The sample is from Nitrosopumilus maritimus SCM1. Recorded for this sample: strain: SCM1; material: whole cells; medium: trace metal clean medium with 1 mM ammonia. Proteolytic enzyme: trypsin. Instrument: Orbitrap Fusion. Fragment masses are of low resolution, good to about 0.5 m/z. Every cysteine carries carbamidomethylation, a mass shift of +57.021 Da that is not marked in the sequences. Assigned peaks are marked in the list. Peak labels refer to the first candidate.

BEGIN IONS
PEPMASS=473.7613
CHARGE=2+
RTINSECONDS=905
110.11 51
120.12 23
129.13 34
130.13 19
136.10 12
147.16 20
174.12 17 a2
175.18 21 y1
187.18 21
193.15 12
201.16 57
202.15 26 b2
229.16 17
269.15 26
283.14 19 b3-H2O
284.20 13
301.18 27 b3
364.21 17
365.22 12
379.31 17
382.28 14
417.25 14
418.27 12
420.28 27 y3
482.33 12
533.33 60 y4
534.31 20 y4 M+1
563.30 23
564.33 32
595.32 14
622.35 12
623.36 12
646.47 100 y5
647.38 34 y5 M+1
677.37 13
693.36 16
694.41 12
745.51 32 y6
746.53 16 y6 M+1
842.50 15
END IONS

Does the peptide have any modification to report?
No modification to report.

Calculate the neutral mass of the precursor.
Applying (m/z − 1.00728) × 2 yields 945.508 Da.

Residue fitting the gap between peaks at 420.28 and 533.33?
Peak-to-peak difference 113.05; matches leucine or isoleucine (L/I), residue mass 113.08.

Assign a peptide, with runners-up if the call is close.
NSVLIMNR
Assignment confidence: secure, 99%
Other contenders: none close

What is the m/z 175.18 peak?
For m/z 175.18, the assignment is y1: the last residue (R), charge 1+.

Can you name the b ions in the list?
b2 and b3.

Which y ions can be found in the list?
y1, y3, y4, y5 and y6.